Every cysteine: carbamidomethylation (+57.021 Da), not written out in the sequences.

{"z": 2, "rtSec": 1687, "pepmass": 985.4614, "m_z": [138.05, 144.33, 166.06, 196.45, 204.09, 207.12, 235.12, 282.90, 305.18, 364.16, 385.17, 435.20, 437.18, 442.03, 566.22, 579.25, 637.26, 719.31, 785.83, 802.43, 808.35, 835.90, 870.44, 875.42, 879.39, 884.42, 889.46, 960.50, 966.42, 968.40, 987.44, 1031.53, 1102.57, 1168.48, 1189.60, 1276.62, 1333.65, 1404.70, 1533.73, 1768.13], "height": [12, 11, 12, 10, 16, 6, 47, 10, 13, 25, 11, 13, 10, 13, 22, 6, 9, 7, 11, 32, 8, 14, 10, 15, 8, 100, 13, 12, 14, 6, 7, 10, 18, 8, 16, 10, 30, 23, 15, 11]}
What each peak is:
305.18 → y3 +SAK
802.43 → y8
889.46 → y9 +S
960.50 → y10 +A
1031.53 → y11 +A
1102.57 → y12 +A
1189.60 → y13 +S
1276.62 → y14 +S
1333.65 → y15 +G
1404.70 → y16 +A
1533.73 → y17 +E
835.90 → y18²⁺ +H
884.42 → y19²⁺ +P
437.18 → b4
566.22 → b5 +E
637.26 → b6 +A
1168.48 → b13
875.42 → y19-H2O²⁺
207.12 → PH-CO internal
235.12 → PH internal
364.16 → PHE internal
385.17 → PTGE internal
435.20 → PHEA internal
579.25 → PHEAGS internal
Candidate peptides:
#1 SDPHEAGSSAAASPTGELSAK (prob. 0.99)
Matched intensity: 74%
Bond coverage: 13 of 20
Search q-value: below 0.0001
Source protein: Adenosylhomocysteinase like 2 (AHCYL2, A0A671W028)
Organism: Sparus aurata

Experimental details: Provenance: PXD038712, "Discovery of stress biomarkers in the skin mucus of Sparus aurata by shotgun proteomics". Biological source: Sparus aurata. The sample: material: skin mucus; treatment: hypoxia. The protein sample was treated with trypsin for digestion. Tandem mass spectra were obtained on Q Exactive.